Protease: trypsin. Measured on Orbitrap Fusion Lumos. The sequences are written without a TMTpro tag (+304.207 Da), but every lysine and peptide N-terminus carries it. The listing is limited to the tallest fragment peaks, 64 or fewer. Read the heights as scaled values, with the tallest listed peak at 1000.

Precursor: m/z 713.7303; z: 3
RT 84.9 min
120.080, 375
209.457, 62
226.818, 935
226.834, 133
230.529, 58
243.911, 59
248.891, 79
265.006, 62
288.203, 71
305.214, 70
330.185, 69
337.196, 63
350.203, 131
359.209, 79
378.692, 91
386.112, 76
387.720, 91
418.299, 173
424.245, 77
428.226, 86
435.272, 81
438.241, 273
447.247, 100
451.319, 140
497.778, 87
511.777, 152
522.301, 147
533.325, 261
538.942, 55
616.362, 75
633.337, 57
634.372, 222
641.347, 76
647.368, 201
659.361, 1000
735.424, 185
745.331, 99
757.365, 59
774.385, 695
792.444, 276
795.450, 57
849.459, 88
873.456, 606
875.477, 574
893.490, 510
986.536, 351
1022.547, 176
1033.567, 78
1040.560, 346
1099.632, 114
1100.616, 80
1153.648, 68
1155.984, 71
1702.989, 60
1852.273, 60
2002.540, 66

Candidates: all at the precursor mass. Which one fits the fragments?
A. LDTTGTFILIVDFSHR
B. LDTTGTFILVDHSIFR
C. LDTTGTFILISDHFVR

B, LDTTGTFILVDHSIFR.

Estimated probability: 99%
Assignments:
m/z 659.36: y(5)
m/z 774.39: y(6)
m/z 873.46: y(7)
m/z 875.48: b(6)-H2O
m/z 893.49: b(6)
m/z 120.08: imm(F)
m/z 986.54: y(8)
m/z 1040.56: b(7)
m/z 792.44: b(5)
m/z 533.33: b(2)
m/z 634.37: b(3)
m/z 735.42: b(4)
m/z 1022.55: b(7)-H2O
m/z 418.30: b(1)
m/z 522.30: y(4)
m/z 1099.63: y(9)
m/z 378.69: y(6)-H2O++
m/z 428.23: y(7)-H2O++
m/z 435.27: y(3)
m/z 641.35: y(5)-H2O
m/z 616.36: b(3)-H2O
m/z 305.21: whole tag
m/z 330.19: y(5)++
m/z 1153.65: b(8)
m/z 757.37: y(6)-NH3